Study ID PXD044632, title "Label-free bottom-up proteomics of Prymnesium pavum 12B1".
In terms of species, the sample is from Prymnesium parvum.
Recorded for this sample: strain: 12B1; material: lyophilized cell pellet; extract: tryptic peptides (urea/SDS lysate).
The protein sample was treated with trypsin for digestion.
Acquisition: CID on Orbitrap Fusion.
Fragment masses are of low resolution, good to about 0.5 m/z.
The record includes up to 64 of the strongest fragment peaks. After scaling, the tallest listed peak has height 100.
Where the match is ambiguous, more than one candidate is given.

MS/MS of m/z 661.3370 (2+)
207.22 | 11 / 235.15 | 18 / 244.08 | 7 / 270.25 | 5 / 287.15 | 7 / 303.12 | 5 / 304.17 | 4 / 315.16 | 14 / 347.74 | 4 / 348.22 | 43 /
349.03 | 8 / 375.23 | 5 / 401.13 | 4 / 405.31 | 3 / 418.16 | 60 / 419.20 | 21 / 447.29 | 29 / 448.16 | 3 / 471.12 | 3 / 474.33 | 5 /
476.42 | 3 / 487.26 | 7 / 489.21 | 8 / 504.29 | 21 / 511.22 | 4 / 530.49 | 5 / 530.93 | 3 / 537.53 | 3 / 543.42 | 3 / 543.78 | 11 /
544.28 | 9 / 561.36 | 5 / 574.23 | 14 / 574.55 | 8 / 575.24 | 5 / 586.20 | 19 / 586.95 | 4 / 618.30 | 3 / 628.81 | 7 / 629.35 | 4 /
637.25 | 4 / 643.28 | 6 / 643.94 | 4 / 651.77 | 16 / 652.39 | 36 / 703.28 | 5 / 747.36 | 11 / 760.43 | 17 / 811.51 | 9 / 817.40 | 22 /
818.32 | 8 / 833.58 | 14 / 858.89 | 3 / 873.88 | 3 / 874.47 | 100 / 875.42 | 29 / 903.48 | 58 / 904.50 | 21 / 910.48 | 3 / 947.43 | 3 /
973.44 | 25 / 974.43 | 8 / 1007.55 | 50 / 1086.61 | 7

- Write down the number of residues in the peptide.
  13 residues long.

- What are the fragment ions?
  1007.55	y9
652.39	p-H2O^2
504.29	y9^2
315.16	b4
811.51	y7
244.08	b3
287.15	a4
474.33	y4
375.23	y3
270.25	y2-H2O
511.22	b6
637.25	y5
947.43	b10
910.48	y8

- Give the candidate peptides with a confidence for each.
  1. GADAPVSSYVSLR 0.98

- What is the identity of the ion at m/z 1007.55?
  What appears at m/z 1007.55 is y9, namely the last 9 residues (PVSSYVSLR), charge 1+.

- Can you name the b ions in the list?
  b3, b4, b6 and b10.

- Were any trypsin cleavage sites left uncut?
  Missed cleavages: none.

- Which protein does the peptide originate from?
  Cilia- and flagella-associated protein 70 (AB1Y20_016234, A0AB34IC91), residues 22 to 34.